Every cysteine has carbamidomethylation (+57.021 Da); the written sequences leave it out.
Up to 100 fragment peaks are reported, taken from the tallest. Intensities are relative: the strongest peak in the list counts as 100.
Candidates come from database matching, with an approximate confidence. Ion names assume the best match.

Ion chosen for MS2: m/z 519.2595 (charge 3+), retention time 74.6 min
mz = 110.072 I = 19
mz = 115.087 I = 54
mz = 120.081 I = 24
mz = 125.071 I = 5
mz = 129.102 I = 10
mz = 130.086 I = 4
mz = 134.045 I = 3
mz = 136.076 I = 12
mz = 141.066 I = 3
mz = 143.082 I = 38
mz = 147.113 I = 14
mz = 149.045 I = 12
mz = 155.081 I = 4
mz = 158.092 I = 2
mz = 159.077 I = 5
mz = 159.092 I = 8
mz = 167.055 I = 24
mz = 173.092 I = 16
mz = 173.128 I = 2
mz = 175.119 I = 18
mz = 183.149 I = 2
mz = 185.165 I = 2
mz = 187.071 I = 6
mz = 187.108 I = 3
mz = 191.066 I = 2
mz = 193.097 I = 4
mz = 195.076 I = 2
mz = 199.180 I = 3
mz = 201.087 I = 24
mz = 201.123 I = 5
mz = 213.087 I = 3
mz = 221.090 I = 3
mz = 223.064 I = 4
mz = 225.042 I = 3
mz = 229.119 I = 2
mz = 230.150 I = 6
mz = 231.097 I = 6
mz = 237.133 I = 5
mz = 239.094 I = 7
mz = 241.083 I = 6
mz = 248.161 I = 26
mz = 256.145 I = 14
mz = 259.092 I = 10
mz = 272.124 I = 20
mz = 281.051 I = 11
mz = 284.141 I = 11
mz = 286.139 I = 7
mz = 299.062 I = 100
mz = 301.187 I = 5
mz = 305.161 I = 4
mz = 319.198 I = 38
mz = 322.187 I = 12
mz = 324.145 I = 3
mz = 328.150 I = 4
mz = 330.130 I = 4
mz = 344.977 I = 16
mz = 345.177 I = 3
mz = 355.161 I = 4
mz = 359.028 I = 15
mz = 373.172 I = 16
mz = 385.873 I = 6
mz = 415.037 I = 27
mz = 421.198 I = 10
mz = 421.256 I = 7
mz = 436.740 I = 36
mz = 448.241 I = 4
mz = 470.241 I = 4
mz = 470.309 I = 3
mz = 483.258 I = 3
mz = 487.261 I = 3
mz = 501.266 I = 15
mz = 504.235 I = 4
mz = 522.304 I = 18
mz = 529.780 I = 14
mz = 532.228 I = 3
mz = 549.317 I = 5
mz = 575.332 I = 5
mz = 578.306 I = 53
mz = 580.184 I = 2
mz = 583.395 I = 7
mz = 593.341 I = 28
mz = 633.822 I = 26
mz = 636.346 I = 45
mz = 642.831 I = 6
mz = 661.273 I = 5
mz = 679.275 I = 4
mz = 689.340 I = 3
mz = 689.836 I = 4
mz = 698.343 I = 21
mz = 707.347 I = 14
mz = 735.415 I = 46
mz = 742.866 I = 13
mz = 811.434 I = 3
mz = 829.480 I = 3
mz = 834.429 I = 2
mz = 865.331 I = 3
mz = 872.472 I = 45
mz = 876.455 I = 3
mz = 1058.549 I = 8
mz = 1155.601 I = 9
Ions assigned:
  175.119 y1
  322.187 y2
  549.317 y4
  636.346 y5
  735.415 y6
  872.472 y7
  436.740 y7^2
  1058.549 y8
  529.780 y8^2
  1155.601 y9
  578.306 y9^2
  642.831 y10^2
  707.347 y11^2
  742.866 y12^2
  143.082 b2
  272.124 b3
  504.235 b9^2
  158.092 y1-NH3
  305.161 y2-NH3
  633.822 y10-H2O^2
  698.343 y11-H2O^2
  125.071 b2-H2O
  115.087 a2
  173.092 int(AE-CO)
  187.108 int(VS)
  201.087 int(AE)
  231.097 int(EE-CO)
  237.133 int(HV)
  241.083 int(EE-H2O)
  256.145 int(PW-CO)
  259.092 int(EE)
  284.141 int(PW)
  324.145 int(WH)
  330.130 int(AEE)
  421.198 int(PWH)
  110.072 Imm-H
  120.081 Imm-F
  159.092 Imm-W
Best hit: AAEEPWHVSNLFR
Assignment confidence: near certain
Formula: C71H102N20O20; Calculated monoisotopic mass: 1554.7579 Da; Intensity explained: 54%; Bond coverage: 11 of 12; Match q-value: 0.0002; From protein: Acetylornithine aminotransferase (argD, A0A3G8M737); Residues: 58-70; Precursor neutral mass: 1554.757 Da

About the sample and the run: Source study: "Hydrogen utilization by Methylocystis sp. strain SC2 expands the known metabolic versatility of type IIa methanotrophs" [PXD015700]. The sample is from Methylocystis hydrogenophila. Sample details: strain: SC2; material: cells. Peptides were generated by digestion with trypsin. What were the spectra measured on? Q Exactive.